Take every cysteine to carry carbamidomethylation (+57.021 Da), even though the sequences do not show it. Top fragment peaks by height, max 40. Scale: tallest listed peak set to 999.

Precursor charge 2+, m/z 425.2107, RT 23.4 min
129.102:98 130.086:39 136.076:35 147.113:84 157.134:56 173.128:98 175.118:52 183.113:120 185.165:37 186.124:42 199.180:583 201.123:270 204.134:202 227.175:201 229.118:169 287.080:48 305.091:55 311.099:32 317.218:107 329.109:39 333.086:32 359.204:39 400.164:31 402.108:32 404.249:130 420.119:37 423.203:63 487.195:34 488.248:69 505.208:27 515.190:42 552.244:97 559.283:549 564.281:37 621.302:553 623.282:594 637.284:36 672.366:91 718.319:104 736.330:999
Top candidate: IDGCSLGK, 99%
Molecular formula: C34H60N10O13S; Monoisotopic mass: 848.4062 Da; Matched intensity: 51%; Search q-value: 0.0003; Protein: Pyruvate dehydrogenase E1 component subunit alpha (AXG93_2556s1140, A0A176VEE8); Location: 152-159; Protein's organism: Marchantia polymorpha
Identified fragments: y1-H2O+ = 129.102, y1-NH3+ = 130.086, y1+ = 147.113, y2-H2O+ = 186.124, a2+ = 201.123, y2+ = 204.134, b2+ = 229.118, GCS-H2O internal = 287.080, GCS internal = 305.091, y3+ = 317.218, DGC internal = 333.086, y4+ = 404.249, DGCS internal = 420.119, b5-H2O+ = 515.190, y5+ = 564.281, y6+ = 621.302, y7-H2O+ = 718.319, y7+ = 736.330

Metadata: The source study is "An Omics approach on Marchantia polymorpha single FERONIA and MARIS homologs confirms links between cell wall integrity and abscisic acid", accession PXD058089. The biological material was derived from Marchantia polymorpha. Sample conditions: run type: fraction series; material: thallus with rhizoids; pooled conditions: Tak-1, Tak-2, Mpfer-1, Mpmri-1; extract: strong cation exchange fractionation; fraction: SCX fraction 5. Protease for the digest: trypsin. Acquisition: HCD on Q Exactive Plus.